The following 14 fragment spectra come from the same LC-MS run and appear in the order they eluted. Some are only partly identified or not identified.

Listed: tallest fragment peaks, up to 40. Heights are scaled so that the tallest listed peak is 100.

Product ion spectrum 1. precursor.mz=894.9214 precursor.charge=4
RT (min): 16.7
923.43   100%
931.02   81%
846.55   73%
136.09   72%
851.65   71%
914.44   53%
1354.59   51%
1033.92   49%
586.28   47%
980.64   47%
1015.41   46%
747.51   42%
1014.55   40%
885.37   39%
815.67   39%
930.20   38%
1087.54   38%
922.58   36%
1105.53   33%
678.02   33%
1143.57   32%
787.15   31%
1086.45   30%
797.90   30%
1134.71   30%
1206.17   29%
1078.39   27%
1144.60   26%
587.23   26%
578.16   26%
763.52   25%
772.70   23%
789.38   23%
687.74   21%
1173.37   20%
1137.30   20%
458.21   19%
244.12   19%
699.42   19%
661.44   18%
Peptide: SEGTTPEKNAASQQDAVTEGAM(ox)PAATGKDQPPSTGK picked at isotope +3
Confidence: 85%
Other possibilities: something unlisted [15%]
Modifications: oxidation on M22
Molecular formula: C145H237N43O60S
Peaks accounted for:
923.43   100% "none"
931.02   81% "none"
846.55   73% "none"
136.09   72% "none"
851.65   71% "none"
914.44   53% "none"
1354.59   51% "y14+"
1033.92   49% "none"
586.28   47% "y6+"
980.64   47% "none"
1015.41   46% "b10+ or y21++"
747.51   42% "none"
1014.55   40% "y10+"
885.37   39% "none"
815.67   39% "none"
930.20   38% "y19++"
1087.54   38% "none"
922.58   36% "none"
1105.53   33% "none"
678.02   33% "none"
1143.57   32% "none"
787.15   31% "none"
1086.45   30% "b11+"
797.90   30% "none"
1134.71   30% "none"
1206.17   29% "none"
1078.39   27% "none"
1144.60   26% "none"
587.23   26% "none"
578.16   26% "none"
763.52   25% "none"
772.70   23% "b15++"
789.38   23% "none"
687.74   21% "none"
1173.37   20% "b12+"
1137.30   20% "y23++ or b35-H2O+++"
458.21   19% "b5-H2O+"
244.12   19% "none"
699.42   19% "none"
661.44   18% "none"

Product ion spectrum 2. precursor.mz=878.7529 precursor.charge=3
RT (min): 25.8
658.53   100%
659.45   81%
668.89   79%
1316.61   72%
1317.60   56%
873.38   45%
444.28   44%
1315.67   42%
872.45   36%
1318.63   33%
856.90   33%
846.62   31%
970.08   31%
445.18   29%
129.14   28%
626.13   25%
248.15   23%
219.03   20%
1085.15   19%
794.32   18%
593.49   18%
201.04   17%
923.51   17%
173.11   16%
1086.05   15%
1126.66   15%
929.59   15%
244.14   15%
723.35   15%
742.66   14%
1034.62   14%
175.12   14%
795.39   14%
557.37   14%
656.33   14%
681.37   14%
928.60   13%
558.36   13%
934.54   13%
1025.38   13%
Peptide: SMVM(ox)TEAQKESTAYHEAGHAIIGR picked at isotope +1
Confidence: 85%
Other possibilities: something unlisted [15%]
Modifications: oxidation on M4
Molecular formula: C110H177N33O38S2
Peaks accounted for:
658.53   100% "none"
659.45   81% "none"
668.89   79% "none"
1316.61   72% "none"
1317.60   56% "none"
873.38   45% "none"
444.28   44% "none"
1315.67   42% "none"
872.45   36% "prec-H2O+++"
1318.63   33% "none"
856.90   33% "none"
846.62   31% "none"
970.08   31% "y18++"
445.18   29% "none"
129.14   28% "none"
626.13   25% "none"
248.15   23% "none"
219.03   20% "b2+"
1085.15   19% "y20++"
794.32   18% "y8+"
593.49   18% "none"
201.04   17% "b2-H2O+"
923.51   17% "y9+"
173.11   16% "y3++"
1086.05   15% "none"
1126.66   15% "none"
929.59   15% "none"
244.14   15% "none"
723.35   15% "y7+"
742.66   14% "none"
1034.62   14% "y19++"
175.12   14% "y1+"
795.39   14% "none"
557.37   14% "none"
656.33   14% "none"
681.37   14% "none"
928.60   13% "none"
558.36   13% "none"
934.54   13% "y17++"
1025.38   13% "y19-H2O++"

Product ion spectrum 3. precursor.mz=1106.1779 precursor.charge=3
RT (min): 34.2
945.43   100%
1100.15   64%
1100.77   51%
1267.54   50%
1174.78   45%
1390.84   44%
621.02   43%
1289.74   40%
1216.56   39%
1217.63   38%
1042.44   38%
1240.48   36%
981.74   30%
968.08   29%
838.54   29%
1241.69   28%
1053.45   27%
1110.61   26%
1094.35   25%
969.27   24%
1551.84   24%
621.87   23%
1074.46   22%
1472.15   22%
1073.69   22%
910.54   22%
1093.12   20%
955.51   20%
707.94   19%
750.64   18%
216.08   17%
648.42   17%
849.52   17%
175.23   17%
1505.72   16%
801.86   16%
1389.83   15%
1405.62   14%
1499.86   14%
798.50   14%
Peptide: SQGTYSDTKENGIN(deam)GELTSADRETAEEVSAR
Confidence: 60%
Other possibilities: SQGTYSDTKEN(deam)GINGELTSADRETAEEVSAR [10%]; something unlisted [30%]
Too few site-determining ions to place the modification firmly.
Peaks accounted for (best match):
945.43   100% "none"
1100.15   64% "prec-H2O+++"
1100.77   51% "none"
1267.54   50% "none"
1174.78   45% "y22++"
1390.84   44% "y26++"
621.02   43% "none"
1289.74   40% "y24++"
1216.56   39% "none"
1217.63   38% "none"
1042.44   38% "none"
1240.48   36% "none"
981.74   30% "none"
968.08   29% "none"
838.54   29% "none"
1241.69   28% "none"
1053.45   27% "y20++"
1110.61   26% "y21++"
1094.35   25% "none"
969.27   24% "none"
1551.84   24% "none"
621.87   23% "none"
1074.46   22% "none"
1472.15   22% "y27++"
1073.69   22% "none"
910.54   22% "none"
1093.12   20% "none"
955.51   20% "none"
707.94   19% "none"
750.64   18% "none"
216.08   17% "b2+"
648.42   17% "none"
849.52   17% "none"
175.23   17% "y1+"
1505.72   16% "none"
801.86   16% "none"
1389.83   15% "none"
1405.62   14% "none"
1499.86   14% "none"
798.50   14% "none"

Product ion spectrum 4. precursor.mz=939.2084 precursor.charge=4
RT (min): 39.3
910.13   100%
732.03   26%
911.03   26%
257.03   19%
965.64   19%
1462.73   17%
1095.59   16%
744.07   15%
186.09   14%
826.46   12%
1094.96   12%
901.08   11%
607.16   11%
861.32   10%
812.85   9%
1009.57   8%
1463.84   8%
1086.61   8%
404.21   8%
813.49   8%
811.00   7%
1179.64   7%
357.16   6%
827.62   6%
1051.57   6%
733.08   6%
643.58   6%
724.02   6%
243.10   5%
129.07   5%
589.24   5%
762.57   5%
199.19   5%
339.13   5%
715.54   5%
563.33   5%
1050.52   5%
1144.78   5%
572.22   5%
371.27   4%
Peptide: NAAFGQSGGANSDSNSVGNAQPTSAPSVESHPVLEKLK picked at isotope +1
Confidence: 75%
Other possibilities: NAAFGQSGGANSDSNSVGN(deam)AQPTSAPSVESHPVLEKLK [5%]; something unlisted [20%]
Deamidation and a 13C precursor both add about 1 Da.
Peaks accounted for (best match):
910.13   100% "y17++"
732.03   26% "y13++"
911.03   26% "none"
257.03   19% "b3+"
965.64   19% "none"
1462.73   17% "y13+"
1095.59   16% "none"
744.07   15% "none"
186.09   14% "b2+"
826.46   12% "y7+"
1094.96   12% "y21++"
901.08   11% "none"
607.16   11% "none"
861.32   10% "b10+"
812.85   9% "none"
1009.57   8% "y19++"
1463.84   8% "y13+ isotope"
1086.61   8% "none"
404.21   8% "b4+"
813.49   8% "none"
811.00   7% "y15++"
1179.64   7% "y10+"
357.16   6% "none"
827.62   6% "y7+ isotope"
1051.57   6% "none"
733.08   6% "none"
643.58   6% "none"
724.02   6% "none"
243.10   5% "y2-NH3+"
129.07   5% "none"
589.24   5% "b6+"
762.57   5% "none"
199.19   5% "none"
339.13   5% "none"
715.54   5% "none"
563.33   5% "none"
1050.52   5% "y9+"
1144.78   5% "y22++"
572.22   5% "b6-NH3+"
371.27   4% "y3-NH3+"

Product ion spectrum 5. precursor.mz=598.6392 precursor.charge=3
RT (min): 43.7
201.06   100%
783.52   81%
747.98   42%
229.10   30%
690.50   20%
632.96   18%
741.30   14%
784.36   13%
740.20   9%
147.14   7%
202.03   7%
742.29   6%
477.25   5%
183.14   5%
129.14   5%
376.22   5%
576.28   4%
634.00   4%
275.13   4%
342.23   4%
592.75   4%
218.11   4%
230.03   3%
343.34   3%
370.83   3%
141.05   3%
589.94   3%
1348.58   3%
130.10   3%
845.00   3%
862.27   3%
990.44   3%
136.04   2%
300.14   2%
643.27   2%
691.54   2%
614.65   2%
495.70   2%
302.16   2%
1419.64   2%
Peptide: DLAN(deam)DGYRAIQVTTGAK
Confidence: 90%
Other possibilities: DLANDGYRAIQ(deam)VTTGAK [10%]
Too few site-determining ions to place the modification firmly.
Modifications: deamidation on N4
Molecular formula: C76H124N22O28
Peaks accounted for (best match):
201.06   100% "a2+"
783.52   81% "y15++"
747.98   42% "y14++"
229.10   30% "b2+"
690.50   20% "y13++"
632.96   18% "y12++"
741.30   14% "none"
784.36   13% "none"
740.20   9% "none"
147.14   7% "y1+"
202.03   7% "none"
742.29   6% "none"
477.25   5% "y5+"
183.14   5% "none"
129.14   5% "none"
376.22   5% "y4+"
576.28   4% "y6+"
634.00   4% "none"
275.13   4% "y3+"
342.23   4% "none"
592.75   4% "prec-H2O+++"
218.11   4% "y2+"
230.03   3% "none"
343.34   3% "none"
370.83   3% "none"
141.05   3% "none"
589.94   3% "none"
1348.58   3% "none"
130.10   3% "none"
845.00   3% "none"
862.27   3% "none"
990.44   3% "none"
136.04   2% "immonium Y"
300.14   2% "b3+"
643.27   2% "none"
691.54   2% "none"
614.65   2% "none"
495.70   2% "none"
302.16   2% "none"
1419.64   2% "none"

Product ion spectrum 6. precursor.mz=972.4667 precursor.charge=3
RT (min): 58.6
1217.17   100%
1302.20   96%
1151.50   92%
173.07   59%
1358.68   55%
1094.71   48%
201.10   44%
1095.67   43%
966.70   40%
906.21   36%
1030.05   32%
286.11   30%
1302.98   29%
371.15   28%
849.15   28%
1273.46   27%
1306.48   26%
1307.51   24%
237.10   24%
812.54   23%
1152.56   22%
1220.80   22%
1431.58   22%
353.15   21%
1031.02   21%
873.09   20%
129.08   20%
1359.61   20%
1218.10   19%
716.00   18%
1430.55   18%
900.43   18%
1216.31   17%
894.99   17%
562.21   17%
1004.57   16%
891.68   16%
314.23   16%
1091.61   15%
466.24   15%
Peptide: SIIGLMIESNIHEGN(deam)QSSEQPRSEMK
Confidence: 65%
Other possibilities: SIIGLMIESNIHEGNQ(deam)SSEQPRSEMK [15%]; something unlisted [20%]
Too few site-determining ions to place the modification firmly.
Peaks accounted for (best match):
1217.17   100% "none"
1302.20   96% "none"
1151.50   92% "y20++"
173.07   59% "a2+"
1358.68   55% "none"
1094.71   48% "y19++"
201.10   44% "b2+"
1095.67   43% "none"
966.70   40% "prec-H2O+++"
906.21   36% "y24+++"
1030.05   32% "y18++"
286.11   30% "a3+"
1302.98   29% "none"
371.15   28% "b4+"
849.15   28% "y22+++"
1273.46   27% "y22++"
1306.48   26% "y11+"
1307.51   24% "y11+ isotope"
237.10   24% "none"
812.54   23% "none"
1152.56   22% "none"
1220.80   22% "none"
1431.58   22% "none"
353.15   21% "b4-H2O+"
1031.02   21% "none"
873.09   20% "y15++"
129.08   20% "y1-H2O+"
1359.61   20% "none"
1218.10   19% "none"
716.00   18% "none"
1430.55   18% "none"
900.43   18% "none"
1216.31   17% "y21++"
894.99   17% "none"
562.21   17% "none"
1004.57   16% "y8+"
891.68   16% "none"
314.23   16% "b3+"
1091.61   15% "y9+"
466.24   15% "b5-H2O+"

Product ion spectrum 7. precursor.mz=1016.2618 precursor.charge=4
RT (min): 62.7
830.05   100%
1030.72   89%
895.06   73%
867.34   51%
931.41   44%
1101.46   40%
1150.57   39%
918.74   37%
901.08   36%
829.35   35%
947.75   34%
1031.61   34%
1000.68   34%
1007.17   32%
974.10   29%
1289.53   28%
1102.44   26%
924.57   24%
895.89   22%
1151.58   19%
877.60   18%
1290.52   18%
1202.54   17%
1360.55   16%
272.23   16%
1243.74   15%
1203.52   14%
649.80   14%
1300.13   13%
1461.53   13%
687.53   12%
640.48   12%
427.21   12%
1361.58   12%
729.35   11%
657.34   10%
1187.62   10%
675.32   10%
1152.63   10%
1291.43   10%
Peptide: LSQDLAREQIRQAQDGHLPTLDLTASTGISDTSYSGSK picked at isotope +2
Confidence: 90%
Modifications: none
Molecular formula: C170H279N51O64
Peaks accounted for:
830.05   100% "none"
1030.72   89% "b18++"
895.06   73% "none"
867.34   51% "b23+++"
931.41   44% "y9+"
1101.46   40% "y11+"
1150.57   39% "none"
918.74   37% "none"
901.08   36% "b24+++"
829.35   35% "b22+++"
947.75   34% "none"
1031.61   34% "none"
1000.68   34% "none"
1007.17   32% "y29+++"
974.10   29% "b17++"
1289.53   28% "y13+"
1102.44   26% "y11+ isotope"
924.57   24% "b25+++"
895.89   22% "none"
1151.58   19% "none"
877.60   18% "none"
1290.52   18% "y13+ isotope"
1202.54   17% "y12+"
1360.55   16% "y14+"
272.23   16% "none"
1243.74   15% "b22++"
1203.52   14% "y12+ isotope"
649.80   14% "none"
1300.13   13% "b23++"
1461.53   13% "y15+"
687.53   12% "none"
640.48   12% "none"
427.21   12% "b4-NH3+"
1361.58   12% "y14+ isotope"
729.35   11% "y7+"
657.34   10% "none"
1187.62   10% "none"
675.32   10% "none"
1152.63   10% "none"
1291.43   10% "none"

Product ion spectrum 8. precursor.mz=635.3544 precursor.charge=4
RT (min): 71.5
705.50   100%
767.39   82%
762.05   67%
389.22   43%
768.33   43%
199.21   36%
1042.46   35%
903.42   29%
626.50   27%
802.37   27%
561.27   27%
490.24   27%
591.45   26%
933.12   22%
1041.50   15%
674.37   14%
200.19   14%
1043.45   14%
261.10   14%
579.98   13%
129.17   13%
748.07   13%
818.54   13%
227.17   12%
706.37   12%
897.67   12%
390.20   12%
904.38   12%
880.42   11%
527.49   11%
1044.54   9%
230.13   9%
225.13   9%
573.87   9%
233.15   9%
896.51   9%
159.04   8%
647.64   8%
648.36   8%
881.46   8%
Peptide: KN(deam)GLRVTPADQIDIITGALAGTANK
Confidence: 95%
Modifications: deamidation on N2
Molecular formula: C109H188N32O37
Peaks accounted for:
705.50   100% "b13++"
767.39   82% "none"
762.05   67% "b14++"
389.22   43% "none"
768.33   43% "none"
199.21   36% "none"
1042.46   35% "none"
903.42   29% "y10+"
626.50   27% "none"
802.37   27% "y9+"
561.27   27% "y6+"
490.24   27% "y5+"
591.45   26% "b11++"
933.12   22% "b18++"
1041.50   15% "none"
674.37   14% "y7+"
200.19   14% "none"
1043.45   14% "none"
261.10   14% "y2+"
579.98   13% "none"
129.17   13% "y1-H2O+"
748.07   13% "none"
818.54   13% "b15++"
227.17   12% "b2-NH3+"
706.37   12% "none"
897.67   12% "b17++"
390.20   12% "none"
904.38   12% "y10+ isotope"
880.42   11% "none"
527.49   11% "b10++"
1044.54   9% "none"
230.13   9% "none"
225.13   9% "none"
573.87   9% "none"
233.15   9% "none"
896.51   9% "none"
159.04   8% "none"
647.64   8% "none"
648.36   8% "none"
881.46   8% "none"

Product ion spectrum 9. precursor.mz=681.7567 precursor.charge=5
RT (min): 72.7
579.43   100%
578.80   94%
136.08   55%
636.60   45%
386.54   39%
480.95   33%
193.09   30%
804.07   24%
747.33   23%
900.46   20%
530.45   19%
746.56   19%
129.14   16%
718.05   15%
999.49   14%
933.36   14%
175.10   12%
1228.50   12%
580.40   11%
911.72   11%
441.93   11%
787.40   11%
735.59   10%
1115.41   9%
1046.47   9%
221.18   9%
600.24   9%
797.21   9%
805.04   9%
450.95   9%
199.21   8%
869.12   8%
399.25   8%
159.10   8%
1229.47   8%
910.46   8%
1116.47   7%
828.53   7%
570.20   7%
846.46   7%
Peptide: GYEIHISDEALKLLSEN(deam)GYDPVYGARPLKR
Confidence: 85%
Other possibilities: something unlisted [15%]
Modifications: deamidation on N17
Molecular formula: C153H238N40O48
Peaks accounted for:
579.43   100% "y15+++"
578.80   94% "y10++"
136.08   55% "immonium Y"
636.60   45% "y11++"
386.54   39% "none"
480.95   33% "y8++"
193.09   30% "a2+"
804.07   24% "y14++"
747.33   23% "none"
900.46   20% "b16++"
530.45   19% "y9++"
746.56   19% "y13++"
129.14   16% "none"
718.05   15% "y12++"
999.49   14% "none"
933.36   14% "none"
175.10   12% "y1+"
1228.50   12% "b11+"
580.40   11% "none"
911.72   11% "y16++"
441.93   11% "none"
787.40   11% "none"
735.59   10% "b13++"
1115.41   9% "b10+"
1046.47   9% "none"
221.18   9% "b2+"
600.24   9% "b5+"
797.21   9% "y7+"
805.04   9% "none"
450.95   9% "none"
199.21   8% "none"
869.12   8% "none"
399.25   8% "y3-NH3+ or y7++"
159.10   8% "none"
1229.47   8% "b11+ isotope"
910.46   8% "none"
1116.47   7% "b10+ isotope"
828.53   7% "none"
570.20   7% "none"
846.46   7% "none"

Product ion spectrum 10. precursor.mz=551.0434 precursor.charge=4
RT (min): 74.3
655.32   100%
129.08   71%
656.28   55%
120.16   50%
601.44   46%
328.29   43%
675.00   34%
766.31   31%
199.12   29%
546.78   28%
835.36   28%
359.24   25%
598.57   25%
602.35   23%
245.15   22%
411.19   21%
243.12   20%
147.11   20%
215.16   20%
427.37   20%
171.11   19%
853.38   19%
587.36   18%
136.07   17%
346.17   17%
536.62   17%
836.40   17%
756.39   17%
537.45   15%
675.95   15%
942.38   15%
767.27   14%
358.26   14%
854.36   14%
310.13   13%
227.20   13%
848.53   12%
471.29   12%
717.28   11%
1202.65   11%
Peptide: MKTKLN(deam)ELLEFPTPFTYK
Confidence: 98%
Modifications: deamidation on N6
Molecular formula: C104H161N21O29S
Peaks accounted for:
655.32   100% "y5+"
129.08   71% "y1-H2O+"
656.28   55% "y5+ isotope"
120.16   50% "immonium F"
601.44   46% "b10++"
328.29   43% "y5++"
675.00   34% "b11++"
766.31   31% "none"
199.12   29% "none"
546.78   28% "prec-H2O++++"
835.36   28% "y7-H2O+"
359.24   25% "b6++"
598.57   25% "none"
602.35   23% "none"
245.15   22% "b4++"
411.19   21% "y3+"
243.12   20% "b2-NH3+"
147.11   20% "y1+"
215.16   20% "none"
427.37   20% "y7++"
171.11   19% "none"
853.38   19% "y7+"
587.36   18% "none"
136.07   17% "immonium Y"
346.17   17% "none"
536.62   17% "b9++"
836.40   17% "none"
756.39   17% "y6+"
537.45   15% "none"
675.95   15% "none"
942.38   15% "b8-NH3+"
767.27   14% "none"
358.26   14% "b9+++"
854.36   14% "none"
310.13   13% "y2+"
227.20   13% "none"
848.53   12% "none"
471.29   12% "b4-H2O+"
717.28   11% "b6+"
1202.65   11% "none"

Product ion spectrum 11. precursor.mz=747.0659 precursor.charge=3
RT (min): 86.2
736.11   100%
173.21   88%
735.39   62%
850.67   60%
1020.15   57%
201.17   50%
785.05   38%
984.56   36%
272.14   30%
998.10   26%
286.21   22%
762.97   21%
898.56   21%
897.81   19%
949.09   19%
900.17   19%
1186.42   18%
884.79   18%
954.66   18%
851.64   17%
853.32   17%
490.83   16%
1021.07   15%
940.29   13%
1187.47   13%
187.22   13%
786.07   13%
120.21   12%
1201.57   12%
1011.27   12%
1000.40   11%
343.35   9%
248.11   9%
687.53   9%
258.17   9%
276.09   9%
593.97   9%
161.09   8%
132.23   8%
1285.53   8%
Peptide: SLAAQLDAAFRQGEHTGIQLI
Confidence: 90%
Modifications: none
Molecular formula: C98H159N29O31
Termini: one end was not made by the enzyme
Peaks accounted for:
736.11   100% "none"
173.21   88% "a2+"
735.39   62% "y13++"
850.67   60% "none"
1020.15   57% "y19++"
201.17   50% "b2+"
785.05   38% "none"
984.56   36% "y18++"
272.14   30% "b3+"
998.10   26% "b19++"
286.21   22% "none"
762.97   21% "none"
898.56   21% "none"
897.81   19% "none"
949.09   19% "y17++"
900.17   19% "none"
1186.42   18% "none"
884.79   18% "y16++"
954.66   18% "none"
851.64   17% "none"
853.32   17% "none"
490.83   16% "y13+++"
1021.07   15% "none"
940.29   13% "none"
1187.47   13% "none"
187.22   13% "none"
786.07   13% "none"
120.21   12% "immonium F"
1201.57   12% "none"
1011.27   12% "y19-H2O++"
1000.40   11% "none"
343.35   9% "b4+"
248.11   9% "none"
687.53   9% "none"
258.17   9% "none"
276.09   9% "none"
593.97   9% "none"
161.09   8% "none"
132.23   8% "y1+"
1285.53   8% "none"

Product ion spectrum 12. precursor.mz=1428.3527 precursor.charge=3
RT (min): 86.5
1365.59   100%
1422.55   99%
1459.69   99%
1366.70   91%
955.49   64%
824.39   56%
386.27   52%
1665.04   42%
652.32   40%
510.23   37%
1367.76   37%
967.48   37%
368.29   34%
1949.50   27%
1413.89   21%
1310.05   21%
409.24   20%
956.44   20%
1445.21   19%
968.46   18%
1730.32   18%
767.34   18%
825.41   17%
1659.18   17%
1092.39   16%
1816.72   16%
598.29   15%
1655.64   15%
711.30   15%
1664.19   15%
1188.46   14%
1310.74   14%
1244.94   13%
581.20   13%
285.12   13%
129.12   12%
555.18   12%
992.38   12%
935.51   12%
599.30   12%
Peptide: KGVTPDIIMPTGN(deam)EETETGEKFEDNALPWDSIDAATYVK
Confidence: 45%
Other possibilities: KGVTPDIIMPTGNEETETGEKFEDN(deam)ALPWDSIDAATYVK [25%]; something unlisted [30%]
Too few site-determining ions to place the modification firmly.
Peaks accounted for (best match):
1365.59   100% "y12+"
1422.55   99% "prec-H2O+++"
1459.69   99% "b27++"
1366.70   91% "y12+ isotope"
955.49   64% "b9+"
824.39   56% "b8+"
386.27   52% "b4+"
1665.04   42% "y30++"
652.32   40% "y6+"
510.23   37% "y4+"
1367.76   37% "none"
967.48   37% "y9+"
368.29   34% "none"
1949.50   27% "y35++"
1413.89   21% "none"
1310.05   21% "none"
409.24   20% "y3+"
956.44   20% "b9+ isotope"
1445.21   19% "none"
968.46   18% "y9+ isotope"
1730.32   18% "y31++"
767.34   18% "y7+"
825.41   17% "b8+ isotope"
1659.18   17% "b30++"
1092.39   16% "y19++"
1816.72   16% "b33++"
598.29   15% "b6+"
1655.64   15% "y30-H2O++"
711.30   15% "b7+"
1664.19   15% "none"
1188.46   14% "b22++"
1310.74   14% "b24++"
1244.94   13% "none"
581.20   13% "y5+ or b6-NH3+"
285.12   13% "b3+"
129.12   12% "y1-H2O+"
555.18   12% "none"
992.38   12% "none"
935.51   12% "none"
599.30   12% "none"

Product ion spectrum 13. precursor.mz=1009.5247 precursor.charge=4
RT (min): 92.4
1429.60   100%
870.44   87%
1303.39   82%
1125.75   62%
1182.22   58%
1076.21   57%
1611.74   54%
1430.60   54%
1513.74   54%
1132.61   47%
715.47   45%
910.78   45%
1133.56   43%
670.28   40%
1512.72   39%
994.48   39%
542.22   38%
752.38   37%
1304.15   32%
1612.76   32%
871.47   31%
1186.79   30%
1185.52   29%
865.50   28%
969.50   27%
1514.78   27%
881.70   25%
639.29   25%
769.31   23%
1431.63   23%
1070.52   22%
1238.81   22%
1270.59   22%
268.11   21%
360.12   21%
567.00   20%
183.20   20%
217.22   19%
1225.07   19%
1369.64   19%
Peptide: AEETSNRVINGVVELPKDQAVLIEPFDTVTVQGFYR picked at isotope +1
Confidence: 80%
Other possibilities: something unlisted [20%]
Peaks accounted for:
1429.60   100% "y12+"
870.44   87% "y7+"
1303.39   82% "b24++"
1125.75   62% "b21++"
1182.22   58% "b22++"
1076.21   57% "b20++"
1611.74   54% "b15+"
1430.60   54% "y12+ isotope"
1513.74   54% "none"
1132.61   47% "none"
715.47   45% "y12++"
910.78   45% "none"
1133.56   43% "none"
670.28   40% "y5+"
1512.72   39% "none"
994.48   39% "none"
542.22   38% "y4+"
752.38   37% "none"
1304.15   32% "none"
1612.76   32% "b15+ isotope"
871.47   31% "y7+ isotope"
1186.79   30% "none"
1185.52   29% "y10+"
865.50   28% "none"
969.50   27% "y8+"
1514.78   27% "none"
881.70   25% "none"
639.29   25% "none"
769.31   23% "y6+"
1431.63   23% "none"
1070.52   22% "y9+"
1238.81   22% "b23++"
1270.59   22% "b12+"
268.11   21% "none"
360.12   21% "none"
567.00   20% "none"
183.20   20% "none"
217.22   19% "none"
1225.07   19% "none"
1369.64   19% "b13+"

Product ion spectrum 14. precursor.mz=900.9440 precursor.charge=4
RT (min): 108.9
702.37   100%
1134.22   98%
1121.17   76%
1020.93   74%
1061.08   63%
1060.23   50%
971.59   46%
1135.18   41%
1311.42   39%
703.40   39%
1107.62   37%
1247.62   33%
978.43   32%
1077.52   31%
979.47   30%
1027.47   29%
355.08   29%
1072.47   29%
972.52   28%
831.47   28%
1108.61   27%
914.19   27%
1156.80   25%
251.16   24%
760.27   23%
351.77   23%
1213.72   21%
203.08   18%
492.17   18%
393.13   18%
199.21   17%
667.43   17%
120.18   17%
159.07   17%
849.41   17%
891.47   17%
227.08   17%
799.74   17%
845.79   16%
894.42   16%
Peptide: WPAEYLPGIFNASLVDEVLDIHQRDAENTMR picked at isotope +1
Confidence: 75%
Other possibilities: WPAEYLPGIFN(deam)ASLVDEVLDIHQRDAENTMR [10%]
Deamidation and a 13C precursor both add about 1 Da.
Peaks accounted for (best match):
702.37   100% "none"
1134.22   98% "none"
1121.17   76% "y19++"
1020.93   74% "y17++"
1061.08   63% "none"
1060.23   50% "none"
971.59   46% "y16++"
1135.18   41% "none"
1311.42   39% "none"
703.40   39% "none"
1107.62   37% "none"
1247.62   33% "none"
978.43   32% "none"
1077.52   31% "y18++"
979.47   30% "none"
1027.47   29% "b9+"
355.08   29% "b3+"
1072.47   29% "none"
972.52   28% "none"
831.47   28% "none"
1108.61   27% "none"
914.19   27% "y15++ or b8+"
1156.80   25% "y20++"
251.16   24% "none"
760.27   23% "b6+"
351.77   23% "none"
1213.72   21% "y21++"
203.08   18% "none"
492.17   18% "none"
393.13   18% "none"
199.21   17% "none"
667.43   17% "none"
120.18   17% "immonium F"
159.07   17% "immonium W"
849.41   17% "y14++"
891.47   17% "none"
227.08   17% "none"
799.74   17% "y13++"
845.79   16% "none"
894.42   16% "none"

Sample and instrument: The digesting enzyme was trypsin. These are HCD spectra acquired on Orbitrap Fusion. MS2 resolution: low (0.5 m/z tolerance).